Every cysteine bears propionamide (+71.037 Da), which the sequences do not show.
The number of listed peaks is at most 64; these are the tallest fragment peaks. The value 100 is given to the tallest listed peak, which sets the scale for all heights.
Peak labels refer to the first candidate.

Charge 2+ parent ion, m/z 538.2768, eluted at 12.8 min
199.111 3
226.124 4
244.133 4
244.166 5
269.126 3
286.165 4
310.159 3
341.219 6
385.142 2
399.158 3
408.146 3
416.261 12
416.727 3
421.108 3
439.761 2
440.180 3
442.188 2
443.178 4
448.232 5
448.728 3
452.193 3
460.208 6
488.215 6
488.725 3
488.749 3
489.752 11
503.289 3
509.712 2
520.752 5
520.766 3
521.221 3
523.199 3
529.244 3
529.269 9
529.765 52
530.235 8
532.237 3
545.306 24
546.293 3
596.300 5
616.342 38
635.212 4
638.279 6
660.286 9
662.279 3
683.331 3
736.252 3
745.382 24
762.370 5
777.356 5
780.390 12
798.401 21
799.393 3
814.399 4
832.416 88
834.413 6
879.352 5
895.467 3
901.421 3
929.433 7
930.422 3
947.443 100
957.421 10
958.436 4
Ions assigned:
416.26,y3 +LQR
545.31,y4 +E
616.34,y5 +A
745.38,y6 +E
832.42,y7 +S
947.44,y8 +D
244.13,b2 +KD
460.21,b4 +SE
660.29,b6 +AE
901.42,b8 +LQ
814.40,y7-H2O
929.43,y8-H2O
930.42,y8-NH3
442.19,b4-H2O
443.18,b4-NH3
529.27,prec-H2O²⁺
529.77,prec-NH3²⁺
Sequence: KDSEAELQR
Confidence: confident
Next best: none in contention
Modifications: none | Calculated mass: 1074.5306 Da | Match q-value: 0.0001 | Species: Homo sapiens | Measured neutral mass: 1074.539 Da | Cleavage: one end was not made by the enzyme | Order not fixed by the main ion series: L7-Q8

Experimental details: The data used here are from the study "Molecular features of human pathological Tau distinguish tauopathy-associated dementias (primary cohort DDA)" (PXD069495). Taxonomy: Homo sapiens. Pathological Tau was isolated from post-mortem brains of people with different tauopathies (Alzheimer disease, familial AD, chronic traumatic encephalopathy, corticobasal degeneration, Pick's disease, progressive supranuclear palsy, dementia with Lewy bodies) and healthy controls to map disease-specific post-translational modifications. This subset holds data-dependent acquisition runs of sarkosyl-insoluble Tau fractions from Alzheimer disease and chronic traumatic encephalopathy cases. Recorded for this sample: material: cerebral cortex; clinical group: Alzheimer disease; extract: sarkosyl-insoluble fraction. Enzymatic digestion was performed using trypsin. Spectra were acquired on timsTOF Pro.